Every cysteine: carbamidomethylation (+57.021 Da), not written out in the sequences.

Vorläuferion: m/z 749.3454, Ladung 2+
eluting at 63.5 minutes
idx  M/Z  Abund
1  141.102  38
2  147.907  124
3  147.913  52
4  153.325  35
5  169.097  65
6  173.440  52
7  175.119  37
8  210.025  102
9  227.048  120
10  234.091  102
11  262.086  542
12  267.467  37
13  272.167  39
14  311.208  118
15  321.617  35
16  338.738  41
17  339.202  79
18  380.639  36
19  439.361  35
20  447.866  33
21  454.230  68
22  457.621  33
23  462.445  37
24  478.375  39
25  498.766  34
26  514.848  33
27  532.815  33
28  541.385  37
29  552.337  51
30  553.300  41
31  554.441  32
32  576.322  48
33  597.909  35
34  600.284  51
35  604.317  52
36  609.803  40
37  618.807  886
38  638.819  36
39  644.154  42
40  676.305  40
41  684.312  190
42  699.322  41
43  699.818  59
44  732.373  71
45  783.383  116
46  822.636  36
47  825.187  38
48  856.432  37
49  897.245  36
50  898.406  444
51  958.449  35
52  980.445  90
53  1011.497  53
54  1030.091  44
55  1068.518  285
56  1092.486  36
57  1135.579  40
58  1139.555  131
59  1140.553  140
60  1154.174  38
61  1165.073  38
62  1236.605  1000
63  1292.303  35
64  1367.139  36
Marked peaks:
y1 175.119
y5 684.312
y6 783.383
y7 898.406
y8 1011.497
y9 1068.518
y10 1139.555
y11 1236.605
y11(2+) 618.807
b2 262.086
b6 600.284
y11-18(2+) 609.803
a2 234.091
internal-PA-28 141.102
internal-PA 169.097
internal-PAGI 339.202
internal-PAGID 454.230
internal-PAGIDV 553.300
y10 13C 1140.553
Leading candidate: TCPAGIDVSCYVR 0.99
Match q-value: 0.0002
Species: Dehalococcoides mccartyi
Order taken from the database: T1-C2, S9-V12

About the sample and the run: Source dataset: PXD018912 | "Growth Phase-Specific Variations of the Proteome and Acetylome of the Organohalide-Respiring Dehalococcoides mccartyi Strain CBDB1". Organism of origin: Dehalococcoides mccartyi CBDB1. Conditions of this sample: strain: CBDB1; material: cells; medium: carbonate-buffered synthetic medium with acetate, hydrogen and 1,2,3-trichlorobenzene. The peptides come from proteins digested with trypsin.